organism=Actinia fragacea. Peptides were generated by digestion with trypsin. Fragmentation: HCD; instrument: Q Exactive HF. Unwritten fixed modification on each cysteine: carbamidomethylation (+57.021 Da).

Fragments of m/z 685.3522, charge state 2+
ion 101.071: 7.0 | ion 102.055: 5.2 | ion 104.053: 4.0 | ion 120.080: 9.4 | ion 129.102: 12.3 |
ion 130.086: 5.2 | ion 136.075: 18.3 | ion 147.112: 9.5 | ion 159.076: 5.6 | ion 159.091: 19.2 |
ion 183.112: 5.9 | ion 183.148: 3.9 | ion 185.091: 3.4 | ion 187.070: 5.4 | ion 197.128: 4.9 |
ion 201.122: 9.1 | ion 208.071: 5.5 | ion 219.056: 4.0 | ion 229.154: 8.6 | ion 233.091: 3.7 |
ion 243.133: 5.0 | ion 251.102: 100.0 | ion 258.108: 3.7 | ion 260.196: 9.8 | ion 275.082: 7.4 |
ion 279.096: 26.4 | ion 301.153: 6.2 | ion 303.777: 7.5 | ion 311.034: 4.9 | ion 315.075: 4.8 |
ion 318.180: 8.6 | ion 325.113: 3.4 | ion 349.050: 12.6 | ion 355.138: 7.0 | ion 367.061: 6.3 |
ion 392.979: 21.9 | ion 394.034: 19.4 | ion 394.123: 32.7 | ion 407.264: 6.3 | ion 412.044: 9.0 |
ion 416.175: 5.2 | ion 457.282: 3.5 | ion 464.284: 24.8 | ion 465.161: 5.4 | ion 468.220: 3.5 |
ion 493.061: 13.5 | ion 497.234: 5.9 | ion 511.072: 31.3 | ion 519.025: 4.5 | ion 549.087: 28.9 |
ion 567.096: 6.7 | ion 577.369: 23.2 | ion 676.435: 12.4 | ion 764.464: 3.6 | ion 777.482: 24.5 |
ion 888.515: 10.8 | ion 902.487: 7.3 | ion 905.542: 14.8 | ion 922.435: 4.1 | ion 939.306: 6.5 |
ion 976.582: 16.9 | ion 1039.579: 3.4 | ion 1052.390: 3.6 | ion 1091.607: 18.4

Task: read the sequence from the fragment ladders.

The precursor is at m/z 685.3522, its charge is 2+, and its neutral mass is 1368.690 Da.

Reading the y ions from the C-terminus, with water plus a proton (19.018) as the start:
y1 147.112: +128.094 = K
y2 260.196: +113.084 = L/I
y3 407.264: +147.068 = F
y4 464.284: +57.020 = G
y5 577.369: +113.085 = L/I
y6 676.435: +99.066 = V
y7 777.482: +101.047 = T
y8 905.542: +128.060 = Q
y9 976.582: +71.040 = A
y10 1091.607: +115.025 = D
Final y -> MH+: 278.09 = a gap that may be D + Y, or F + M, or M + M(+15.99) (this step gives no order)

The b series goes from the N-terminus, and its starting value is a proton (1.007):
b2 279.096: +278.089 = a gap that may be D + Y, or M + M(+15.99) (this step gives no order)
b3 394.123: +115.027 = D
b4 465.161: +71.038 = A

So far the sequence reads [278.089]DAQTVLGFLK, with masses in place of the unread parts. Leu and Ile weigh the same, so both are written L.

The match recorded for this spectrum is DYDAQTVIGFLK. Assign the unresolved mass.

DY accounts for the 278.089 gap (calc. 278.090).
Peptide mass: 1368.693 Da (calculated).

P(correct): 0.99
Fragment annotation:
imm(Q) 101.071
imm(F) 120.080
y1-H2O+ 129.102
y1-NH3+ 130.086
imm(Y) 136.075
y1+ 147.112
int DA-CO 159.076
int TV-H2O 183.112
int DA 187.070
int TV 201.122
a2+ 251.102
y2+ 260.196
b2+ 279.096
int IGF 318.180
b3+ 394.123
y3+ 407.264
int DAQT 416.175
y4+ 464.284
b4+ 465.161
y5+ 577.369
y6+ 676.435
y7+ 777.482
y8-NH3+ 888.515
y8+ 905.542
y9+ 976.582
y10+ 1091.607